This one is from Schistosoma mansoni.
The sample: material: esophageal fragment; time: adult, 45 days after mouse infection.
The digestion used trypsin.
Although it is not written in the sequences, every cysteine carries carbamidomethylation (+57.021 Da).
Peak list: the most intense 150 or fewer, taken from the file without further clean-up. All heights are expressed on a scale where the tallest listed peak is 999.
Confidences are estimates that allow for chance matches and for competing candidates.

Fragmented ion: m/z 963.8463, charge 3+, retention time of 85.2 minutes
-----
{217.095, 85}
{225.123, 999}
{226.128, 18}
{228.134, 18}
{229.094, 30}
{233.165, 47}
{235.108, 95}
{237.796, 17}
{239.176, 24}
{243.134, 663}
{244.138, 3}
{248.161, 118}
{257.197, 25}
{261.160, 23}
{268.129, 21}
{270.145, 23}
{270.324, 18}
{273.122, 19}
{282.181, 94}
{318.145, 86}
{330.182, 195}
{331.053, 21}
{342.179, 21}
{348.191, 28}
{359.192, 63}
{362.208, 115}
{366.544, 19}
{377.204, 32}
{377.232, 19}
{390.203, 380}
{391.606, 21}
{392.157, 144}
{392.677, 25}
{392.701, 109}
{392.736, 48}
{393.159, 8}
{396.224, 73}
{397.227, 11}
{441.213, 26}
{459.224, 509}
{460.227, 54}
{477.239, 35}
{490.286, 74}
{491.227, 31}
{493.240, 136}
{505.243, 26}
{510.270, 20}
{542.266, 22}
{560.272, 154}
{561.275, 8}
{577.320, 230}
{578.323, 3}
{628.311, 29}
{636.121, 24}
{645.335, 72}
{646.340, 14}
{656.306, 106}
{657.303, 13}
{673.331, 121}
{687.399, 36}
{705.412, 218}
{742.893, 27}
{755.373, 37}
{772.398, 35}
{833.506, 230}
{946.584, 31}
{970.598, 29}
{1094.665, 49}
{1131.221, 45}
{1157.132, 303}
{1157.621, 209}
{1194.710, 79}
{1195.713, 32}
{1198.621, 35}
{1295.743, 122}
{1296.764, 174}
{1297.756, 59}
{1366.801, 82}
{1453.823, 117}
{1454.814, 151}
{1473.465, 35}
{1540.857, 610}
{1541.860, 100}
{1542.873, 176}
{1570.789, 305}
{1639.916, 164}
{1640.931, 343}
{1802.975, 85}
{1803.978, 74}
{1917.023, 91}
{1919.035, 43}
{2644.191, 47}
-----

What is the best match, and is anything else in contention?
[+42.0106]-SLFSTPALNNYVSSATTFIKKSIETK (0.99)

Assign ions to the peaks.
m/z 217.095: FS-H2O internal
m/z 225.123: b2-H2O
m/z 226.128: b2-H2O M+1
m/z 228.134: LN internal
m/z 229.094: NN internal
m/z 233.165: LF-CO internal
m/z 235.108: FS internal
m/z 243.134: b2
m/z 244.138: b2 M+1
m/z 248.161: y2
m/z 257.197: KK internal
m/z 261.160: LF internal
m/z 270.145: TPA internal
m/z 282.181: PAL internal
m/z 330.182: LFS-H2O internal
m/z 342.179: LNN internal
m/z 348.191: LFS internal
m/z 359.192: y3-H2O
m/z 362.208: a3
m/z 377.204: y3
m/z 390.203: b3
m/z 392.157: NNY internal
m/z 396.224: PALN internal
m/z 397.227: PALN internal M+1
m/z 459.224: b4-H2O
m/z 460.227: b4-H2O M+1
m/z 477.239: b4
m/z 490.286: y4
m/z 491.227: NNYV internal
m/z 505.243: LNNY internal
m/z 510.270: PALNN internal
m/z 560.272: b5-H2O
m/z 561.275: b5-H2O M+1
m/z 577.320: y5
m/z 578.323: y5 M+1
m/z 673.331: PALNNY internal
m/z 687.399: y6-H2O
m/z 705.412: y6
m/z 833.506: y7
m/z 946.584: y8
m/z 1157.132: b21^2
m/z 1194.710: y10
m/z 1195.713: y10 M+1
m/z 1198.621: y22-NH3^2
m/z 1295.743: y11
m/z 1366.801: y12
m/z 1453.823: y13
m/z 1454.814: y13 M+1
m/z 1540.857: y14
m/z 1541.860: y14 M+1
m/z 1542.873: y14 M+2
m/z 1639.916: y15
m/z 1802.975: y16
m/z 1803.978: y16 M+1
m/z 1917.023: y17

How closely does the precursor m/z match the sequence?
The calculated m/z comes out at 963.8463, for an error of 0.0 ppm.